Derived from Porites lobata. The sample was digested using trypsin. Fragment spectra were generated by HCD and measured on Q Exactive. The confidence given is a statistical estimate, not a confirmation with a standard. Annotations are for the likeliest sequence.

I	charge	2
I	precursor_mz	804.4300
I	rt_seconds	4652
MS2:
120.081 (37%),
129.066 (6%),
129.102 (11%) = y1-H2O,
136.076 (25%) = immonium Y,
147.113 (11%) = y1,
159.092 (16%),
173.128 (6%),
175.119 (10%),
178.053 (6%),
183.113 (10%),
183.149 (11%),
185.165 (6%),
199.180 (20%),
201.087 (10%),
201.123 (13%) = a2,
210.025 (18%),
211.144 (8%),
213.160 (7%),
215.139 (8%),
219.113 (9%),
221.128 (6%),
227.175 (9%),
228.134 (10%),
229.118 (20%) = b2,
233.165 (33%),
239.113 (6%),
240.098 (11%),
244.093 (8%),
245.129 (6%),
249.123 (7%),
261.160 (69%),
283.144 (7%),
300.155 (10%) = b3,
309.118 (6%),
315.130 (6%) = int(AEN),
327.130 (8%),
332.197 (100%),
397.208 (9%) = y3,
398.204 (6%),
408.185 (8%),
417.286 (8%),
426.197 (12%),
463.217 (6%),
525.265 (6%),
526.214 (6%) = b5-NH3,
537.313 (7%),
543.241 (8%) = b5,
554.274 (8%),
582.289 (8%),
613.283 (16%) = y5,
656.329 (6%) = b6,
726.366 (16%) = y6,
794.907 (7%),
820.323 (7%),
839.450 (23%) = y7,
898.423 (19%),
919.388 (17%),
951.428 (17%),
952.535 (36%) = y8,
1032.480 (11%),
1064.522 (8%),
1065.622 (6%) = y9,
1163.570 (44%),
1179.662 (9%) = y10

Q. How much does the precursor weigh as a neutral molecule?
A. The calculation (m/z − 1.00728) × 2 returns 1606.845 Da.

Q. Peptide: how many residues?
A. 14 residues long.

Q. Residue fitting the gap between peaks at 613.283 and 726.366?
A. The difference is 113.083, which corresponds to leucine or isoleucine (L/I), residue mass 113.084.

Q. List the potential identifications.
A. LDAENILLITDSYK (near certain, 99%)

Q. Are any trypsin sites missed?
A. Missed cleavages: none.